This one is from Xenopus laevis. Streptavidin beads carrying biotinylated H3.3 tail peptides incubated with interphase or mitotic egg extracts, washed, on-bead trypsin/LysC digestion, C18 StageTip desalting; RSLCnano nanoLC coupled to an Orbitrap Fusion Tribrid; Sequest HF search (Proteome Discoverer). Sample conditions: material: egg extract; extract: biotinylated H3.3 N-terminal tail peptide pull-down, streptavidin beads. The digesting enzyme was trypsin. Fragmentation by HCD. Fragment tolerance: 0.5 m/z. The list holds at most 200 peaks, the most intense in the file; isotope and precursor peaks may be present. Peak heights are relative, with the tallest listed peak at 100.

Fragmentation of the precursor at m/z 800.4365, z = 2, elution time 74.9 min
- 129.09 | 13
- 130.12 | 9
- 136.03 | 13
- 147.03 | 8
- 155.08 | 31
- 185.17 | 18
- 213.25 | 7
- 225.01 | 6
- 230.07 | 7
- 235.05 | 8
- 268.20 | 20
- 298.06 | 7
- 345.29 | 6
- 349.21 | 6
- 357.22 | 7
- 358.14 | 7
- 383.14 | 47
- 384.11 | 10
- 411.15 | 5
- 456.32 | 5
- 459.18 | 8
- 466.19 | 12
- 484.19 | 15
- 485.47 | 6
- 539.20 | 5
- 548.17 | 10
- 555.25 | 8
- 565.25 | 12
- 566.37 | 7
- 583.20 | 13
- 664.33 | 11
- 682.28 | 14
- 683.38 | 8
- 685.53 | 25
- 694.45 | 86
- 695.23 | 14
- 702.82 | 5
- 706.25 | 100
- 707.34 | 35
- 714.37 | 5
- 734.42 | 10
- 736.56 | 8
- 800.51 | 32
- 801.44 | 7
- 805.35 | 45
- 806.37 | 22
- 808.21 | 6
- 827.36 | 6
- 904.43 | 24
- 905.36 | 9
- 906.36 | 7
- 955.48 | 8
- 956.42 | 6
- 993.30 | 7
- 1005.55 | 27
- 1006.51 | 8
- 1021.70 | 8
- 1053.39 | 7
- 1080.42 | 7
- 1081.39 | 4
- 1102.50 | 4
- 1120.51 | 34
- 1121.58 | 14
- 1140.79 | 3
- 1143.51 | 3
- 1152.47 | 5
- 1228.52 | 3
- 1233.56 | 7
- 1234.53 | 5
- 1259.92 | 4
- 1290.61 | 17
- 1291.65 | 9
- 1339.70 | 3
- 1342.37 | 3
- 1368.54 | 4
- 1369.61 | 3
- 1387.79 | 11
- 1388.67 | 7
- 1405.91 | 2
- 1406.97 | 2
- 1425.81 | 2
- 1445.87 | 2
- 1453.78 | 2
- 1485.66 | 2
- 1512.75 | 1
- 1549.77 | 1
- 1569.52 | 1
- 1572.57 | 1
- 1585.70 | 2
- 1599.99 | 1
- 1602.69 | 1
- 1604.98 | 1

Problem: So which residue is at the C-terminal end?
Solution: Lysine [K].

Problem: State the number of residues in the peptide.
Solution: It contains 15 residues.

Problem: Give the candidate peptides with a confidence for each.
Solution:
- LVPGLDTVVPMETTK, 99%

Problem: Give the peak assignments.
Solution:
mz,ion
129.09,y1-H2O
147.03,y1
185.17,a2
213.25,b2
230.07,y2-H2O
685.53,y13-H2O++
694.45,y13++
706.25,y6
707.34,y6 M+1
805.35,y7
806.37,y7 M+1
904.43,y8
905.36,y8 M+1
1005.55,y9
1006.51,y9 M+1
1102.50,y10-H2O
1120.51,y10
1121.58,y10 M+1
1290.61,y12
1291.65,y12 M+1
1387.79,y13
1388.67,y13 M+1
1453.78,b14